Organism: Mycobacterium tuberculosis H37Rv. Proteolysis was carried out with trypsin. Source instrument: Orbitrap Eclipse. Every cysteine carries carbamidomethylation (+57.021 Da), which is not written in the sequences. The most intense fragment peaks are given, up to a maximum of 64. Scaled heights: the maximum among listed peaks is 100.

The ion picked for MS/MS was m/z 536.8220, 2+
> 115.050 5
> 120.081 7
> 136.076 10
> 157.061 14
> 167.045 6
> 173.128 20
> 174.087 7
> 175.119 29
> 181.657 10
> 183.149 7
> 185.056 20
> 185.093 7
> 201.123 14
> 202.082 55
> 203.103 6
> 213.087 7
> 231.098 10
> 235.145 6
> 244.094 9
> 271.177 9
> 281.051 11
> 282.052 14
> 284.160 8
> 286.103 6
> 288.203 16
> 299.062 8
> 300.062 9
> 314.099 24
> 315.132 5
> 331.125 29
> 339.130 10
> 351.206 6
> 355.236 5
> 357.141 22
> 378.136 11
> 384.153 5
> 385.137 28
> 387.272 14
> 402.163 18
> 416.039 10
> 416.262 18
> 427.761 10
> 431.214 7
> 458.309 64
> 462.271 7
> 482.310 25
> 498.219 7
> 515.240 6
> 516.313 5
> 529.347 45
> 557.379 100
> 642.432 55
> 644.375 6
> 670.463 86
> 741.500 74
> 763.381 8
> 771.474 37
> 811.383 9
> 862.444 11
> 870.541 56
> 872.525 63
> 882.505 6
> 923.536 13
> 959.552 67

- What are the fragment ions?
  {"a2": 173.128, "y1": 175.119, "b2": 201.123, "y2-NH3": 271.177, "b3-H2O": 284.160, "y2": 288.203, "internal IIQ": 355.236, "y3": 416.262, "y7-H2O++": 427.761, "b4": 431.214, "y4": 529.347, "y5": 642.432, "y6": 771.474, "y7": 872.525, "y8": 959.552}

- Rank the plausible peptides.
  ISTEIIQLR
Conf.: 0.99
Other candidates: -
Probably co-isolated: SNEALVAVLR (2+, m/z 536.31): b2 202.082, b3 331.125, y3 387.272, b4 402.163, y4 458.309, y5 557.379, y6 670.463, y7 741.500, y8 870.541